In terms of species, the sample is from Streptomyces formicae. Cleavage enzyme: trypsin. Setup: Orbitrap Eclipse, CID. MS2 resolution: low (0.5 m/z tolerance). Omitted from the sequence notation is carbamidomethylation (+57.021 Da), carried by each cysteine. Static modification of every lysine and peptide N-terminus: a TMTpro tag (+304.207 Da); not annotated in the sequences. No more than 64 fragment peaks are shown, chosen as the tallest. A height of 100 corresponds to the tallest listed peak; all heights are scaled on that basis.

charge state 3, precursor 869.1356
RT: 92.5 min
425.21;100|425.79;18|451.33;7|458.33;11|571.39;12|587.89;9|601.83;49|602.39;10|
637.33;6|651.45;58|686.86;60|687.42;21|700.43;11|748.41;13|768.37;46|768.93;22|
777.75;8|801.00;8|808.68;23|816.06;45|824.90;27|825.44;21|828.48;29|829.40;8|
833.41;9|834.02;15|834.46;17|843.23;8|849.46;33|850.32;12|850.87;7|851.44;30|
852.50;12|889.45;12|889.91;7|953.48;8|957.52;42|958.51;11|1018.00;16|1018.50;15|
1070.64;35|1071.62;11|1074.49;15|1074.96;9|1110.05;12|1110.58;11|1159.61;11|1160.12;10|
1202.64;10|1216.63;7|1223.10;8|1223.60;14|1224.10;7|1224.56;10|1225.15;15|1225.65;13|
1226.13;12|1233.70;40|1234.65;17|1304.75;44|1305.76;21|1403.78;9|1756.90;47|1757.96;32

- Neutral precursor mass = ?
  The value is 2604.385 Da, the product of (m/z − 1.00728) and 3.

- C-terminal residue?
  R = arginine.

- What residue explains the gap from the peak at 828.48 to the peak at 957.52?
  Delta = 129.04; match: glutamate (E) (residue mass 129.04).

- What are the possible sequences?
  RGSEDPAGQVAYLEQEIAVLR
Assignment confidence: firm

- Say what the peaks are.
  {"425.21": "b(5)^2", "686.86": "b(11)^2", "651.45": "b(10)^2", "601.83": "b(9)^2", "1756.90": "y(16)", "768.37": "b(12)^2", "816.06": "b(13)-H2O^2", "1304.75": "y(11)", "957.52": "y(8)", "1233.70": "y(10)", "1070.64": "y(9)", "849.46": "b(5)", "1757.96": "y(16) M+1", "828.48": "y(7)", "824.90": "b(13)^2", "1305.76": "y(11) M+1", "1234.65": "y(10) M+1", "1018.00": "b(16)^2", "1110.05": "b(18)^2", "850.32": "b(5) M+1", "889.45": "b(14)^2", "571.39": "y(5)", "1071.62": "y(9) M+1", "700.43": "y(6)", "958.51": "y(8) M+1", "458.33": "y(4)", "1159.61": "b(19)^2", "1202.64": "b(9)", "1403.78": "y(12)", "1074.96": "b(17)^2", "953.48": "b(15)^2", "829.40": "y(7) M+1"}

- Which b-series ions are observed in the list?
  b5, b9, b10, b11, b12, b13, b14, b15, b16, b17, b18 and b19.

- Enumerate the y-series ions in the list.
  y4, y5, y6, y7, y8, y9, y10, y11, y12 and y16.

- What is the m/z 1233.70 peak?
  Assignment for m/z 1233.70: y(10), i.e. the last 10 residues (YLEQEIAVLR), charge 1+.